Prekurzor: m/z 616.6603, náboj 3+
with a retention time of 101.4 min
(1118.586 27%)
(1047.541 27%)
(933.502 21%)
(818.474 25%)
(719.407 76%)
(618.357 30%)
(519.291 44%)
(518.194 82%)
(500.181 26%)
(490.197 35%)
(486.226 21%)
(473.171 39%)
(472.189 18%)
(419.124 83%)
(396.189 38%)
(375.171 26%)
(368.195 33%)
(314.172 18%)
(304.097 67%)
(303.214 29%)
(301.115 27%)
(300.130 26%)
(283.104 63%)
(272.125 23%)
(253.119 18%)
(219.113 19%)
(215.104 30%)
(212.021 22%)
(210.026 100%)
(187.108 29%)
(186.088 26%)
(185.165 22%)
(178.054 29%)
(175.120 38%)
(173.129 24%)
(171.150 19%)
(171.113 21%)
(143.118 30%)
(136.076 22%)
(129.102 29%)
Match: QGNLFAVANDVTVSEKR
Estimated probability: 0.99
Mods: none
Calculated monoisotopic mass: 1846.9537 Da
Bonds covered: 11 of 16
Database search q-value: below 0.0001
Precursor neutral mass: 1846.959 Da
Residues the ladder does not order: Q1-G2, L4-V7, S14-E15
Fragment assignments: 175.12 (y1); 186.09 (b2); 283.10 (b3-NH3); 300.13 (b3); 301.12 (internal AND); 303.21 (y2); 396.19 (b4-NH3); 519.29 (y4); 618.36 (y5); 719.41 (y6); 818.47 (y7); 933.50 (y8); 1047.54 (y9); 1118.59 (y10)

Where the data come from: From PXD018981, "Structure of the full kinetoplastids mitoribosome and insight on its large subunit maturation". The study covers Leishmania tarentolae and Trypanosoma cruzi cruzi. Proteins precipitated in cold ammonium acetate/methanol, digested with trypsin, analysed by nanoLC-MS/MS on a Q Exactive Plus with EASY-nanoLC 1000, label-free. The digestion used trypsin.